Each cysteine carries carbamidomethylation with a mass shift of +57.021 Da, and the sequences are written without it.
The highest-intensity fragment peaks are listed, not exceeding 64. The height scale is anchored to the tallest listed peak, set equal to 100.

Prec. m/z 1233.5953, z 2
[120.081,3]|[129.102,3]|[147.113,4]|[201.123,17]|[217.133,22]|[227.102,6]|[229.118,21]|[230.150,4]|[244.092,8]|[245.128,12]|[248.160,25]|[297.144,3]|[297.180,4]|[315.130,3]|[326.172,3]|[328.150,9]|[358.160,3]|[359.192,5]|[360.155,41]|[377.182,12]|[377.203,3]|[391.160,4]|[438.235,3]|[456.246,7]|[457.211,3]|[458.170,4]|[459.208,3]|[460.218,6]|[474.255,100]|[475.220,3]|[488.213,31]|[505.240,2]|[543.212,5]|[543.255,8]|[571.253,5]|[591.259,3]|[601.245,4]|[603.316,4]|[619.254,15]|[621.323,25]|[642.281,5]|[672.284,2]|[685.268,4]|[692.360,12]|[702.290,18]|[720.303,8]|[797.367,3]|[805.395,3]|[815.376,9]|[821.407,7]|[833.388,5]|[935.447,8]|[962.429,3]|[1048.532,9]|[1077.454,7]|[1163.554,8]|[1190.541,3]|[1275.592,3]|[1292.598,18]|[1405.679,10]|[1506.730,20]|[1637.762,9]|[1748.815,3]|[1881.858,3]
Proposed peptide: N[Deamidated]LIPFDQMTIEDLNEAFPETK
Chance of being right: 0.95
PTMs: deamidation on N1
Chemical formula: C110H168N24O38S
Calculated mass: 2465.1672 Da
Error: +3.6 ppm
Backbone bonds with an ion: 15 of 20
Order taken from the database: N1-L2, I3-Q7
Explained peaks: y4 = 474.255; internal-PFD = 360.155; internal-PFDQ = 488.213; y5 = 621.323; y2 = 248.160; internal-PF-28 = 217.133; b2 = 229.118; y13 = 1506.730; y11 = 1292.598; a2 = 201.123; internal-PFDQM = 619.254; y6 = 692.360; internal-PF = 245.128; y12 = 1405.679; internal-PET = 328.150; y9 = 1048.532; y14 = 1637.762; internal-DQ = 244.092; y10 = 1163.554; internal-PFDQMT = 720.303; y8 = 935.447; y4-18 = 456.246; y7 = 821.407; internal-PE = 227.102; y3-18 = 359.192; internal-FDQ = 391.160; y5-18 = 603.316; y2-18 = 230.150; y1 = 147.113; internal-NEA = 315.130; y1-18 = 129.102; internal-TIED = 459.208; y15-17 = 1748.815; Imm-F = 120.081; y3 = 377.203; internal-MTIE = 475.220; internal-IED = 358.160

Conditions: Sample organism: Homo sapiens. Sample details: clinical group: histologically normal; time: adult; material: CD4+ T cells; extract: basic reversed-phase peptide fractionation; method: basic reversed-phase fractionation, LTQ Orbitrap Elite; fraction: 24. The digest was prepared with trypsin. Fragmented using HCD.